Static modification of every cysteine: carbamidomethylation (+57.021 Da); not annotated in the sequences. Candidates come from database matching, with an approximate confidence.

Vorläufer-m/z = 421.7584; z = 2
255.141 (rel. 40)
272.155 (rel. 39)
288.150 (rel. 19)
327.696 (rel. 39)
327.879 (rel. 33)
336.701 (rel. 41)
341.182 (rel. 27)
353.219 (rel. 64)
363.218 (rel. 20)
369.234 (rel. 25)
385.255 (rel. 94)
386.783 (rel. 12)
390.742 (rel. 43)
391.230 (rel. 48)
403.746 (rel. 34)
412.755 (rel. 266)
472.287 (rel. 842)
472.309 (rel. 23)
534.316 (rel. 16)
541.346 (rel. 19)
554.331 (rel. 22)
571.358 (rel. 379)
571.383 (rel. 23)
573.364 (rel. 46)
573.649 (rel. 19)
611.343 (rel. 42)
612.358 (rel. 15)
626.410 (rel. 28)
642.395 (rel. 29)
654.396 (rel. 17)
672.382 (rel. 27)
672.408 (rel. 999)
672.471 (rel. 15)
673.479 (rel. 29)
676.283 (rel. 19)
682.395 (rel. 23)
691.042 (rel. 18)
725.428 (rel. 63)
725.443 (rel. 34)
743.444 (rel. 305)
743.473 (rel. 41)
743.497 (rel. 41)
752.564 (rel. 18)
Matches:
  VATVSLPR [90%]
Mods: none
Elemental formula: C37H67N11O11
Precursor mass error: +0.1 ppm
Intensity explained: 80%
Ions assigned: {"672.408": "y6", "472.287": "y4", "571.358": "y5", "743.444": "y7", "412.755": "p-H2O²⁺", "385.255": "y3", "353.219": "b4-H2O", "725.428": "y7-H2O", "336.701": "y6²⁺", "255.141": "y2-NH3", "327.696": "y6-H2O²⁺", "554.331": "y5-NH3", "363.218": "y7-H2O²⁺", "654.396": "y6-H2O"}

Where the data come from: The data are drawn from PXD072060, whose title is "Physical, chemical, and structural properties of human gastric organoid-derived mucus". Organisms in this study: Homo sapiens and Sus scrofa domesticus. Cleavage enzyme: trypsin. Measurements were performed with Bruker Daltonics timsTOF series as the instrument.